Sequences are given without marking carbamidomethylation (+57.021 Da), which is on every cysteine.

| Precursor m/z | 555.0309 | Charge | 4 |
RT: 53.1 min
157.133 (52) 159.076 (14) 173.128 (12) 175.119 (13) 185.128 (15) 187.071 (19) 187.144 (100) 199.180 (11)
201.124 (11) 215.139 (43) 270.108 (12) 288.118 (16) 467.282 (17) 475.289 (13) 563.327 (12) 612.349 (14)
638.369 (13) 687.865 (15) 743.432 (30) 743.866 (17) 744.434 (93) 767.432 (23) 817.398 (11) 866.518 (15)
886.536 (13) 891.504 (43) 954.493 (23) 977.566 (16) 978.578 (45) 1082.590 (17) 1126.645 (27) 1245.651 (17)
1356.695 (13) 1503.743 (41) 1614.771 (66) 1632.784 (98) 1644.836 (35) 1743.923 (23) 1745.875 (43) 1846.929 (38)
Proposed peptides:
#1 ALGETIEEEYKDNLHQLSK, 99%
Chemical formula: C96H153N25O35 | Theoretical neutral mass: 2216.0961 Da | Matched intensity: 62% | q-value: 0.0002 | Protein match: Ribosome assembly factor mrt4 (MRT4, Q5AC00) | Organism: Candida albicans | Residues whose order the peaks leave open: A1-L2, G3-E4, D12-L14, Q16-K19
Fragment ions:
a2	157.133
GE-CO internal	159.076
LS-CO internal	173.128
b2	185.128
GE internal	187.071
TI-CO internal	187.144
LS internal	201.124
TI internal	215.139
GET-H2O internal	270.108
GET internal	288.118
y4	475.289
y5	612.349
y11 2+	687.865
y12-NH3 2+	743.866
y8	954.493
y9	1082.590
y10	1245.651
y11-H2O	1356.695
y12	1503.743
y13-H2O	1614.771
y13	1632.784
y14	1745.875
y15	1846.929

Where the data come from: Origin (species): Candida albicans. The study develops mass spectrometry and bioinformatics pipelines to detect low-level amino acid misincorporation across the Candida albicans proteome. It compares a wild-type strain with an engineered strain that misincorporates leucine at high levels at CUG codons. Each lysate was split into 8 gel fractions, and the fractions were reinjected using exclusion lists. Sample details: strain: T0; genotype: wild type; material: cells; medium: YPD; time: exponential phase (OD 1.0-1.5). The proteins had been digested by trypsin. These spectra were measured on Q Exactive.